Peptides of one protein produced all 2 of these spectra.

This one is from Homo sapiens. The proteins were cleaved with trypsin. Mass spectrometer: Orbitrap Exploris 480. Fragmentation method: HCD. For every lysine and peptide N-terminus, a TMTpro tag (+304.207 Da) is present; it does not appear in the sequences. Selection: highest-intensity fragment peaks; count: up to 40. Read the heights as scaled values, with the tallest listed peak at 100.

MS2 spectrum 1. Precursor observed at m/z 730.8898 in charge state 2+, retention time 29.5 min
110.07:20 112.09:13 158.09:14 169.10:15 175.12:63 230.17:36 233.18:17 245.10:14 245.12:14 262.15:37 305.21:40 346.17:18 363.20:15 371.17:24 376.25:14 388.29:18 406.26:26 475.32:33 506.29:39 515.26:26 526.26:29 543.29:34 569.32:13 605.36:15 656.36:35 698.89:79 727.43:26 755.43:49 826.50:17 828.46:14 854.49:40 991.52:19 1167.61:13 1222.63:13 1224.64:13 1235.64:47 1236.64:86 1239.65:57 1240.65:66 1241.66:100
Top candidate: TYSVVPM(ox)TSR
Chance of being right: 0.99
Fragment matches: 112.09 [Imm-R-17] | 158.09 [y1-17] | 175.12 [y1] | 245.12 [y2-17] | 262.15 [y2] | 305.21 [cleaved tag] | 346.17 [y3-17] | 363.20 [y3] | 406.26 [b1] | 543.29 [y5-64] | 569.32 [b2] | 656.36 [b3] | 698.89 [prec-64(2+)] | 727.43 [a4] | 755.43 [b4] | 826.50 [a5] | 828.46 [y8-64] | 854.49 [b5] | 991.52 [y9-64]

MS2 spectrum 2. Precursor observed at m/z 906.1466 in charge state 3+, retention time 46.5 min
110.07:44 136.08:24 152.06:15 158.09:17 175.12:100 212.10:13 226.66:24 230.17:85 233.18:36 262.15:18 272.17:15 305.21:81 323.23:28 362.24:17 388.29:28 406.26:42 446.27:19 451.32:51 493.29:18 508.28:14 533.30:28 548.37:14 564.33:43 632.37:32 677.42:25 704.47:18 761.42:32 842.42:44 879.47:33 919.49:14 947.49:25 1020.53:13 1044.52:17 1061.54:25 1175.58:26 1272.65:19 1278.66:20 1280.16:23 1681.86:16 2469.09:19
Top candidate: TSALSDETKNNWEVSALSR
Chance of being right: 0.99
Fragment matches: 158.09 [y1-17] | 175.12 [y1] | 262.15 [y2] | 305.21 [cleaved tag] | 406.26 [b1] | 446.27 [y4] | 493.29 [b2] | 533.30 [y5] | 564.33 [b3] | 632.37 [y6] | 677.42 [b4] | 761.42 [y7] | 879.47 [b6] | 919.49 [y13(2+)] | 947.49 [y8] | 1020.53 [y15(2+)] | 1044.52 [y9-17] | 1061.54 [y9] | 1175.58 [y10]

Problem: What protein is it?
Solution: DNA-dependent protein kinase catalytic subunit (PRKDC, P78527).